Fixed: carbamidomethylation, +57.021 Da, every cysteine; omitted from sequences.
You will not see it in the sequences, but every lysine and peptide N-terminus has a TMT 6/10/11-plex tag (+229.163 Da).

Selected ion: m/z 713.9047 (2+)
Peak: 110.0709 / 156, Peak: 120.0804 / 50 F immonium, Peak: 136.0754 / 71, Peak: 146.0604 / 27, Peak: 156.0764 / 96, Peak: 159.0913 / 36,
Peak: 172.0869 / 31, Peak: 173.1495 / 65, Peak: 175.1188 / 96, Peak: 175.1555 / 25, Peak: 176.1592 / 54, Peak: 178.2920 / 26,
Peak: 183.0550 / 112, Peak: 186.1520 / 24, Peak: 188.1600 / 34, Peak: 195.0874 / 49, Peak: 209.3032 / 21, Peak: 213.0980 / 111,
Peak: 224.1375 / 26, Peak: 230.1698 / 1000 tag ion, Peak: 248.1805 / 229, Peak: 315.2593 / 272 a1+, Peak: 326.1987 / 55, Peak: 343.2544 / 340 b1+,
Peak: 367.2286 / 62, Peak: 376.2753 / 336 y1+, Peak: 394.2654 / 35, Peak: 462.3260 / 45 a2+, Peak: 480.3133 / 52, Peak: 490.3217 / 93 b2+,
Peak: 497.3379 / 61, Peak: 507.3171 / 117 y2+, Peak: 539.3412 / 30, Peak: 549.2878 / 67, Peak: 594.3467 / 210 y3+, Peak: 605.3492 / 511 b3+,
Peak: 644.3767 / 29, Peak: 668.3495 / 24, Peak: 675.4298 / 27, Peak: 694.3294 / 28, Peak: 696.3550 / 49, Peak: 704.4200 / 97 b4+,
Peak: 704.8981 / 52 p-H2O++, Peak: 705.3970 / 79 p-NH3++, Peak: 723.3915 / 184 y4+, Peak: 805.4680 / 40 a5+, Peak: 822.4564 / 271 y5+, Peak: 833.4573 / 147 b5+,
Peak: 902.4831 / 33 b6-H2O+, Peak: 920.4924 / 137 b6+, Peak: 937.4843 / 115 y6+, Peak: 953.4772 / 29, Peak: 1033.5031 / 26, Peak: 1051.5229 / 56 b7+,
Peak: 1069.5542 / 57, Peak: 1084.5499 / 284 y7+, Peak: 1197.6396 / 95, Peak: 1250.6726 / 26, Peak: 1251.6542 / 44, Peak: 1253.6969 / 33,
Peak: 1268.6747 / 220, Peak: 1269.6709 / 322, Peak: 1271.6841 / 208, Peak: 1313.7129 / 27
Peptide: IFDVESMK, firm, 99%
Modified residues: only the fixed ones
Elemental formula: C59[13C]8H109N11[15N]2O18S
Calculated mass: 1425.7943 Da
Error: +0.4 ppm
Share of listed intensity explained: 61%
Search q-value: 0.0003
Termini: one end was not made by the enzyme

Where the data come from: The study covers Homo sapiens and Mus musculus. Sample details: method: TMT isobaric labelling, high pH reversed-phase fractionation, nanoLC-MS/MS DDA; fraction: fraction 3. Proteolysis: trypsin. MS/MS fragmentation: HCD.